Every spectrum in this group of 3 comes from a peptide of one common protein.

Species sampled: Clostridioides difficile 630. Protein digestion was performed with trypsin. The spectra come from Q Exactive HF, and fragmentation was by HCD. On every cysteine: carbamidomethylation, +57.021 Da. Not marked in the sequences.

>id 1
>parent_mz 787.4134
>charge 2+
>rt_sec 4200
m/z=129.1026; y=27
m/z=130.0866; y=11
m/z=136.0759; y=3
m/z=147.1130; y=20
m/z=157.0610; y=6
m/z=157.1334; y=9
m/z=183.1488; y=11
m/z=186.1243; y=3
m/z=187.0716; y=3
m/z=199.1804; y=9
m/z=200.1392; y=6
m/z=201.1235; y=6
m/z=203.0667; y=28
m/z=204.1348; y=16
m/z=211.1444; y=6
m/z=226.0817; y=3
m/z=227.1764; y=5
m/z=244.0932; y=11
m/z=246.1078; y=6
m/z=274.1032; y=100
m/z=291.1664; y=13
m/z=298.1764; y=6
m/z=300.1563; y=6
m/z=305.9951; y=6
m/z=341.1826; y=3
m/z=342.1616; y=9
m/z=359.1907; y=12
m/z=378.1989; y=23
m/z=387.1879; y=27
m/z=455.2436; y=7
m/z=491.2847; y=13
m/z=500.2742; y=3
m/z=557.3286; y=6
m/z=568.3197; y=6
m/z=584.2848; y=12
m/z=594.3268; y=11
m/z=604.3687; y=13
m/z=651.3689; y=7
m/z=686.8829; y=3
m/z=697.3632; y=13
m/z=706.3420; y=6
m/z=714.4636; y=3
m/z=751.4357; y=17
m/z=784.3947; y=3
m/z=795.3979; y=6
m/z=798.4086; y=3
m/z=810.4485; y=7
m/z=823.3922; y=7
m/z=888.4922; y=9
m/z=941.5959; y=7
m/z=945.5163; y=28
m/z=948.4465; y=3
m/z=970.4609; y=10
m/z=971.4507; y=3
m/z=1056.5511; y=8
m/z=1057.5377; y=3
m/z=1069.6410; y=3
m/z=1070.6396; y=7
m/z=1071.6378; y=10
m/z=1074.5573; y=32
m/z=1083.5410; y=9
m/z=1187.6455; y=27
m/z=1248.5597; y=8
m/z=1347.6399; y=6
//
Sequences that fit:
1. SDALLEGHFLLSSGK: confident
Peaks accounted for: 129.1026 y1-H2O, 130.0866 y1-NH3, 147.1130 y1, 186.1243 y2-H2O, 187.0716 internal DA, 199.1804 internal LL-CO, 201.1235 internal LS, 203.0667 b2, 204.1348 y2, 227.1764 internal LL, 246.1078 a3, 274.1032 b3, 291.1664 y3, 300.1563 internal DAL, 359.1907 a4, 378.1989 y4, 387.1879 b4, 455.2436 internal GHFL, 491.2847 y5, 500.2742 b5, 594.3268 y11^2, 604.3687 y6, 751.4357 y7, 795.3979 a8, 823.3922 b8, 888.4922 y8, 945.5163 y9, 970.4609 b9, 1056.5511 y10-H2O, 1057.5377 y10-NH3, 1074.5573 y10, 1083.5410 b10, 1187.6455 y11

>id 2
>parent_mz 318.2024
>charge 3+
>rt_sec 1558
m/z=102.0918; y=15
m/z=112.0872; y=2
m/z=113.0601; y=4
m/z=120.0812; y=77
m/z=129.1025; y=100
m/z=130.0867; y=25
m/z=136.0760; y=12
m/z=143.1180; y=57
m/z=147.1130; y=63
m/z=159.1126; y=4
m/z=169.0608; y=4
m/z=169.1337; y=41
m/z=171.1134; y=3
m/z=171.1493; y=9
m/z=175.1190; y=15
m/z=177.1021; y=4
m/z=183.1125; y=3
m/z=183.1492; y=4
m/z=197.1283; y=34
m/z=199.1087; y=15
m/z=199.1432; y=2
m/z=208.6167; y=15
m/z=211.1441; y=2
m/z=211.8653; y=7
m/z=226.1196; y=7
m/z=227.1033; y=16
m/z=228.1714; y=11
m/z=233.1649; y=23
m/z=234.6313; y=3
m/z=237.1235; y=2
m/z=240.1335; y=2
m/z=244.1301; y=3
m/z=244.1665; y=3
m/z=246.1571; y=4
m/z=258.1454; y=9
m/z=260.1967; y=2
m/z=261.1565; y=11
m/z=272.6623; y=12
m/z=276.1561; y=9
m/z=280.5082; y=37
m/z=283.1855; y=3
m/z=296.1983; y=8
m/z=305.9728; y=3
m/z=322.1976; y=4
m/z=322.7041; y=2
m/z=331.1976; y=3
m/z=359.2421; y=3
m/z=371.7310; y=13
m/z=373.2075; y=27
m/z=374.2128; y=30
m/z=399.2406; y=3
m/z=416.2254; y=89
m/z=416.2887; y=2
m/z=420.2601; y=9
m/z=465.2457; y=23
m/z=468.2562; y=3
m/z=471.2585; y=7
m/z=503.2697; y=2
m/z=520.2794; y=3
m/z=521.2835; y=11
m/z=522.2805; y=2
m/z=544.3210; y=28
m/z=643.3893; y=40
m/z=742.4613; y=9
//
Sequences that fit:
1. LPVVKPGSR: confident
Peaks accounted for: 112.0872 immonium R-NH3, 175.1190 y1, 183.1492 a2, 208.6167 y4^2, 211.1441 b2, 272.6623 y5^2, 280.5082 y8^3, 296.1983 internal PVV, 322.1976 y6^2, 371.7310 y7^2, 416.2254 y4, 420.2601 y8^2, 544.3210 y5, 643.3893 y6, 742.4613 y7

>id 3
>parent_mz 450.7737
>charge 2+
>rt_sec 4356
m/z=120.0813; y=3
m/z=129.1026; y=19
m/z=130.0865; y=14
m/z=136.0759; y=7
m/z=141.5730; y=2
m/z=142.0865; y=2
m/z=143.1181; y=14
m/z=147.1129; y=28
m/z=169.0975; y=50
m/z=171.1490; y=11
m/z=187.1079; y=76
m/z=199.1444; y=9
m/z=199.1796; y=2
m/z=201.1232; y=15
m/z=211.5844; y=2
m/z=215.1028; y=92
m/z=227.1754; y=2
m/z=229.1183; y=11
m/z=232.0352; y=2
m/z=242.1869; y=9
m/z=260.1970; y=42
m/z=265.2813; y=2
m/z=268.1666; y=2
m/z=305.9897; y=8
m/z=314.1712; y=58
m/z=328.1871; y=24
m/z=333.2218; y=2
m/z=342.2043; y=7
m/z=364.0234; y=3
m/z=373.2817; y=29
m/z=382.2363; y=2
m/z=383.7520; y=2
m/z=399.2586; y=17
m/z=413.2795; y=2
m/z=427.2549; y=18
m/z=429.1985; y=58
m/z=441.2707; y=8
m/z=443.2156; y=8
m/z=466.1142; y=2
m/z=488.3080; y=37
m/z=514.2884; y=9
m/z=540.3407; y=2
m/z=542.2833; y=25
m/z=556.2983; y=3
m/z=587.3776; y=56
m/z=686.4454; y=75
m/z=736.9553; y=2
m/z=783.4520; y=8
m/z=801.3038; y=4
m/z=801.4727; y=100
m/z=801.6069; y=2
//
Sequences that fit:
1. VDVVDILK: confident
Peaks accounted for: 129.1026 y1-H2O, 130.0865 y1-NH3, 147.1129 y1, 171.1490 internal VV-CO, 187.1079 a2, 199.1444 internal VV, 199.1796 internal IL-CO, 201.1232 internal DI-CO, 215.1028 b2, 227.1754 internal IL, 229.1183 internal DI, 242.1869 y2-H2O, 260.1970 y2, 314.1712 b3, 328.1871 internal VDI, 342.2043 internal DIL, 373.2817 y3, 427.2549 internal VVDI, 429.1985 internal DVVD, 441.2707 internal VDIL, 488.3080 y4, 587.3776 y5, 686.4454 y6, 801.4727 y7

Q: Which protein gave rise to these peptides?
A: Orotate phosphoribosyltransferase (pyrE, Q18CS5).

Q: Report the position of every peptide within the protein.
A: VDVVDILK (4-11), SDALLEGHFLLSSGK (13-27), LPVVKPGSR (179-187).

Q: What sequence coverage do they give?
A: Residue count: 32 covered of 194 total (16%).